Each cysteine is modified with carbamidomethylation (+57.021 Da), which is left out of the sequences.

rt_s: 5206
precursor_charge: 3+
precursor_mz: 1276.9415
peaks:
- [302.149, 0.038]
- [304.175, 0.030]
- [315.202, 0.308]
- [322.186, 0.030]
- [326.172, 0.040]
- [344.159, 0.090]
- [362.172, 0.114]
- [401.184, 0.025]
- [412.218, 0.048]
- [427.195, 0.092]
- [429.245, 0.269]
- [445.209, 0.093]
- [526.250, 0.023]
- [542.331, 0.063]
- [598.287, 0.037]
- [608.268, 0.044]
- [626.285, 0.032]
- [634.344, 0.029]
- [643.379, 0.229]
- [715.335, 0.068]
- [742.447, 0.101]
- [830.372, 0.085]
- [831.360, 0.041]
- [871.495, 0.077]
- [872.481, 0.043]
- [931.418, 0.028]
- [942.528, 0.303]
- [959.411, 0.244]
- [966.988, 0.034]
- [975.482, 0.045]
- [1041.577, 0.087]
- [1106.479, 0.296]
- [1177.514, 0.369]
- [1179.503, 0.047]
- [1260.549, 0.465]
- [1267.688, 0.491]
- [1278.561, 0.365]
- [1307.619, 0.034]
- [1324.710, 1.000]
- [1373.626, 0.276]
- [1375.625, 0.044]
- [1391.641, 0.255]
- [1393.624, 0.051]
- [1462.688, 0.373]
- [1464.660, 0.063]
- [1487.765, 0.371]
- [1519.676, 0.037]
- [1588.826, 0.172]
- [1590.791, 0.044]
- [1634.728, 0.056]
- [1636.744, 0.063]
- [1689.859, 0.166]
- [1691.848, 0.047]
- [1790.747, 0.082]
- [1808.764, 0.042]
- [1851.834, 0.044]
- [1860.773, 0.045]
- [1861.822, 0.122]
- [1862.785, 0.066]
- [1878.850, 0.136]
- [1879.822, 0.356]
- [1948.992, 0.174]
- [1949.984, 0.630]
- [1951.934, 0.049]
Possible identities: {"HIATYEDEFATLAGDSSAPYTTYGPEVAEVTINPAK": "99%"}
Theoretical neutral mass: 3827.8054 Da; Precursor error: -0.7 ppm; Cleavages seen: 26 of 35; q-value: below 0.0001; Protein match: Elongation factor 1-beta (SMACR_07431, A0A8S8ZQ80); Taxon: Sordaria macrospora; Measured neutral mass: 3827.803 Da; Stretches of unproven order: H1-A3, T4-E6, P19-Y20, P25-E26, P34-K36
Matched peaks:
315.202 → y3+
429.245 → y4+
542.331 → y5+
643.379 → y6+
742.447 → y7+
871.495 → y8+
942.528 → y9+
1041.577 → y10+
1267.688 → y12+
634.344 → y12++
1324.710 → y13+
1487.765 → y14+
1588.826 → y15+
1689.859 → y16+
1949.984 → y18+
975.482 → y18++
322.186 → b3+
715.335 → b6+
830.372 → b7+
959.411 → b8+
1106.479 → b9+
1177.514 → b10+
1278.561 → b11+
1391.641 → b12+
1462.688 → b13+
1519.676 → b14+
1634.728 → b15+
1808.764 → b17+
1879.822 → b18+
412.218 → y4-NH3+
966.988 → y18-NH3++
304.175 → b3-H2O+
1260.549 → b11-H2O+
1373.626 → b12-H2O+
1861.822 → b18-H2O+
931.418 → b18-H2O++
1851.834 → a18+
326.172 → int PEV
344.159 → int PYT-H2O
362.172 → int PYT
526.250 → int PEVAE
626.285 → int PYTTY

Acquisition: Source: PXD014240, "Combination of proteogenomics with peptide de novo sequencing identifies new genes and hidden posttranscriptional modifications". The biological source of the sample is Sordaria macrospora. Experimental condition: strain: R19027 (wild type); genotype: wild type; genome: PRJNA391581; material: mycelium; time: 7 days; medium: BMM liquid medium; method: trypsin digestion, pH 8. The proteins were cleaved with trypsin.